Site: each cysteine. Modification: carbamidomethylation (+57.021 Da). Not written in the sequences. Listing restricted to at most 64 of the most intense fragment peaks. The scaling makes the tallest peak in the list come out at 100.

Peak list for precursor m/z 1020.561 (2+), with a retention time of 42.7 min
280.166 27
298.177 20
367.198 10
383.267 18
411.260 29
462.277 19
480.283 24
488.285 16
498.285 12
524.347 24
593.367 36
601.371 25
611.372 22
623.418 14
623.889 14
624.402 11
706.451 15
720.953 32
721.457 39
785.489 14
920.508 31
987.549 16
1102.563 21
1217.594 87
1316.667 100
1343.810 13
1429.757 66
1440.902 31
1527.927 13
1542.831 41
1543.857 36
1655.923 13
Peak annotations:
y4 488.285
y5 +L 601.371
y7 +AI 785.489
y9 +SD 987.549
y10 +D 1102.563
y11 +D 1217.594
y12 +V 1316.667
y13 +L 1429.757
y14 +L 1542.831
y15 +L 1655.923
y17(2+) +PS 920.508
b3 +SLP 298.177
b5 +SL 498.285
b6 +L 611.372
b3-H2O 280.166
b4-H2O 367.198
b5-H2O 480.283
b6-H2O 593.367
b7-H2O 706.451
internal-LPSL 411.260
internal-PSLLL 524.347
internal-PSLLLV 623.418
Possible sequences:
1) SLPSLLLVDDSDAILALER, 99%
Matched intensity: 75%
Cleavages seen: 12 of 18
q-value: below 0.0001
From protein: Response regulator/chemotaxis protein CheW (MXAN_6032, Q1CZK6)
Position in protein: 2-20
Precursor neutral mass: 2039.107 Da
Stretches of unproven order: S1-L2, S11-D12, A13-I14, A16-R19

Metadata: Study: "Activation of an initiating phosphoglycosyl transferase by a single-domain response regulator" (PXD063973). Biological source: Myxococcus xanthus DK 1622. Recorded for this sample: strain: DK1622 background; material: cells. The enzyme used for digestion was trypsin. Data were collected with HCD fragmentation on Orbitrap Exploris 480.